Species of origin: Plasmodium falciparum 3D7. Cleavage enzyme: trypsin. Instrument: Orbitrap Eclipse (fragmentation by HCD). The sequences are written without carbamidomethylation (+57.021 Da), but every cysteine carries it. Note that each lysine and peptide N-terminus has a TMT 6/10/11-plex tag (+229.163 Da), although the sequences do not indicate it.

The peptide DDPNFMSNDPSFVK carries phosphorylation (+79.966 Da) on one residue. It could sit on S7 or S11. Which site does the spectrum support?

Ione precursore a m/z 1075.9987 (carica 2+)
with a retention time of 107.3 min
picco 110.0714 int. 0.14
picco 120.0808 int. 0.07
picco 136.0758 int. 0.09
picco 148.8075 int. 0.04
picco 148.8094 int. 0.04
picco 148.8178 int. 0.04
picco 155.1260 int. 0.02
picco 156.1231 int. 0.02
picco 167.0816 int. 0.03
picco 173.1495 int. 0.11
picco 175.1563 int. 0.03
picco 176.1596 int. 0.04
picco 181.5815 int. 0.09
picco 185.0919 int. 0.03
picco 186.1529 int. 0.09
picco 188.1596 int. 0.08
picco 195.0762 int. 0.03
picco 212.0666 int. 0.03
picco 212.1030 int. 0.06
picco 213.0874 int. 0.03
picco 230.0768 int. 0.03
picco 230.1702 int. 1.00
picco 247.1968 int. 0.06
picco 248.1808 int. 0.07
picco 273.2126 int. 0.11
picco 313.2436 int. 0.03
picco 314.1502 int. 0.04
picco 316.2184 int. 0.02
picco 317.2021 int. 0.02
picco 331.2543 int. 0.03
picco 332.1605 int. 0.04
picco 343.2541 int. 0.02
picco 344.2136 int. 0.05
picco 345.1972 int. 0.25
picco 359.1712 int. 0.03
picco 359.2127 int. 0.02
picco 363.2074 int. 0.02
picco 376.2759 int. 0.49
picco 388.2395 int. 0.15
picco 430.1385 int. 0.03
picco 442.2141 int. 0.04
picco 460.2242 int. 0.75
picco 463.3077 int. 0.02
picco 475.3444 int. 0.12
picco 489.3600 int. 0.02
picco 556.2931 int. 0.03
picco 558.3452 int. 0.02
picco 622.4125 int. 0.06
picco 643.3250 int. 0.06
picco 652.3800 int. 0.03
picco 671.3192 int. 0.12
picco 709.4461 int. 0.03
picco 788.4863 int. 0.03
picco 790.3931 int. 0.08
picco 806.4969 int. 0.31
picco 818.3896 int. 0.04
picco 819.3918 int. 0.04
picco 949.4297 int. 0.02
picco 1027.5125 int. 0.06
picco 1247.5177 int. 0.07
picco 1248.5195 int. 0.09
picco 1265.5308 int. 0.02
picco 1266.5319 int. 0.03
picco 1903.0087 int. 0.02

site: S7 | peptide: DDPNFMS[Phospho]NDPSFVK. What is seen for y(4) at 709.4461 and y(5) at 806.4969 fits S7 and does not fit S11.

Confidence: 99%
Assignments: 120.0808: immonium F, 167.0816: internal PS-H2O, 185.0919: internal PS, 212.1030: internal PN, 213.0874: internal DP, 230.0768: internal ND, 230.1702: whole tag, 314.1502: internal PSF-H2O, 317.2021: a(1), 332.1605: internal PSF, 345.1972: b(1), 359.1712: internal PNF, 376.2759: y(1), 442.2141: b(2)-H2O, 460.2242: b(2), 475.3444: y(2), 622.4125: y(3), 643.3250: a(4), 671.3192: b(4), 709.4461: y(4), 788.4863: y(5)-H2O, 790.3931: a(5), 806.4969: y(5), 818.3896: b(5), 819.3918: b(5) isotope, 949.4297: b(6), 1247.5177: b(9)-H3PO4, 1248.5195: b(9)-H3PO4 isotope